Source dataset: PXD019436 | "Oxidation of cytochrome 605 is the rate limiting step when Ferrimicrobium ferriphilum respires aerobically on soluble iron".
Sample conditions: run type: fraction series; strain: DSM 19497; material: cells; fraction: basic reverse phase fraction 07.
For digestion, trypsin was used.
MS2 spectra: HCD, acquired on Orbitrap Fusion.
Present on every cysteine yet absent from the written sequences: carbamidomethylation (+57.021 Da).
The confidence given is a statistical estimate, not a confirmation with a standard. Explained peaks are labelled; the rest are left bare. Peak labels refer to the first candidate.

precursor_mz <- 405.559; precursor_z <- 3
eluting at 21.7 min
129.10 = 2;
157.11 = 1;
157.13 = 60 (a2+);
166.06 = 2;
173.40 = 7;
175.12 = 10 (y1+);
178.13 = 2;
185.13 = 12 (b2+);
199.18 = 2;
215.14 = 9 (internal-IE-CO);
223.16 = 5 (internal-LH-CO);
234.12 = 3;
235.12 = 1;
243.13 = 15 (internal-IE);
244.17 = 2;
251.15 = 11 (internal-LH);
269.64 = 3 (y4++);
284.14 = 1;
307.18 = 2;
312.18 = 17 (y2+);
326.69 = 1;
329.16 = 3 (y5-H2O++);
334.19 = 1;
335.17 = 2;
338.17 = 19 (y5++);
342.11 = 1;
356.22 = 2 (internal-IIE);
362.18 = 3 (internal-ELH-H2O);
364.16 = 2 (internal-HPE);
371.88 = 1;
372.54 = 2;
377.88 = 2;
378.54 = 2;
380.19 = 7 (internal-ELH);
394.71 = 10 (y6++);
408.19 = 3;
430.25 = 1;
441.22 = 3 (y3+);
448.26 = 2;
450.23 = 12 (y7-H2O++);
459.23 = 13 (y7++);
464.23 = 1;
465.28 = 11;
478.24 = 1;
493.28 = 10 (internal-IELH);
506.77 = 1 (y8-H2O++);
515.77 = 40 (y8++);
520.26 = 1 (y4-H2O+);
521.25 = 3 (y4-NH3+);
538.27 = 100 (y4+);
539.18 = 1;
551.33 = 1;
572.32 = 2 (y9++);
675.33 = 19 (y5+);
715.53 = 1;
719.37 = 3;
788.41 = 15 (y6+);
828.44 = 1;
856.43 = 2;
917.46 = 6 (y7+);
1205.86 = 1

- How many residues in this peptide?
  Peptide length = 10 residues.

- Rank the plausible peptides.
  AIIELHPEHR - 0.99

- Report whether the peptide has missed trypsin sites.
  None present.

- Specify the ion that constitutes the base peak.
  m/z 538.27 is assigned as y4+, that is, the last 4 residues (PEHR), charge 1+.

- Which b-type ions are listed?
  b2.

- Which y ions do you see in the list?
  y1, y2, y3, y4, y5, y6, y7, y8 and y9.